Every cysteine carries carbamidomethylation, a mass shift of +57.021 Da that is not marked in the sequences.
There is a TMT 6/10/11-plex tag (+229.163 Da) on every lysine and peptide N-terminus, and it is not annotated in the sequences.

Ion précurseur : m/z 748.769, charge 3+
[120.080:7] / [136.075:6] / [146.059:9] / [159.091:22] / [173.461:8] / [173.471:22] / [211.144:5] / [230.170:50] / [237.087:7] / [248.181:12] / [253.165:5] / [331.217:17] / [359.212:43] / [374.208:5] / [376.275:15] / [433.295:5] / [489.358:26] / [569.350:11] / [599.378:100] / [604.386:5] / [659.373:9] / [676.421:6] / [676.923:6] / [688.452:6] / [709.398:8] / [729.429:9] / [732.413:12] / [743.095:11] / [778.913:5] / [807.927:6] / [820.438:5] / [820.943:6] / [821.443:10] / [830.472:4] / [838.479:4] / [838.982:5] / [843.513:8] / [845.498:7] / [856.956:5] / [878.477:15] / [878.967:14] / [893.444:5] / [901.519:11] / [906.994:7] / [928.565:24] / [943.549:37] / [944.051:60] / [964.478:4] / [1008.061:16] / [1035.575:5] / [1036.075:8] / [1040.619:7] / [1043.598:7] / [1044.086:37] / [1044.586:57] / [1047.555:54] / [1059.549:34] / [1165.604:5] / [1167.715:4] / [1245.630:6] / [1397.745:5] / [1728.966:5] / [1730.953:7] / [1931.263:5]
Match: EPLYISDLRPNLDLK (prob. 0.99)
PTMs: only the fixed ones; Chemical formula: C97[13C]8H172N22[15N]2O29; Calculated mass: 2243.2931 Da; Bonds covered: 9 of 14; Observed mass: 2243.285 Da
Ion assignments:
| m/z | ion |
|---|---|
| 136.075 | Imm-Y |
| 211.144 | int(PL) |
| 230.170 | whole tag |
| 331.217 | a1 |
| 359.212 | b1 |
| 374.208 | int(PLY) |
| 376.275 | y1 |
| 489.358 | y2 |
| 569.350 | b3 |
| 599.378 | y8(2+) |
| 604.386 | y3 |
| 732.413 | b4 |
| 743.095 | p-17(3+) |
| 838.479 | y12(2+) |
| 838.982 | y12(2+) M+1 |
| 845.498 | b5 |
| 878.477 | b13(2+) |
| 928.565 | y6 |
| 943.549 | y14(2+) |
| 944.051 | y14(2+) M+1 |
| 1047.555 | b7 |

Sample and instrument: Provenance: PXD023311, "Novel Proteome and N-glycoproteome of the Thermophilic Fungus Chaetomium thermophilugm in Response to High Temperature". Source species: Thermochaetoides thermophila. Sample details: strain: CGMCC 3.17990; material: mycelium; medium: CCM medium; time: 3 days growth; temperature: 30, 50 and 55 °C mixed in one TMT set; fraction: 9. Protease for the digest: trypsin. Spectra from Q Exactive Plus, fragmentation method HCD.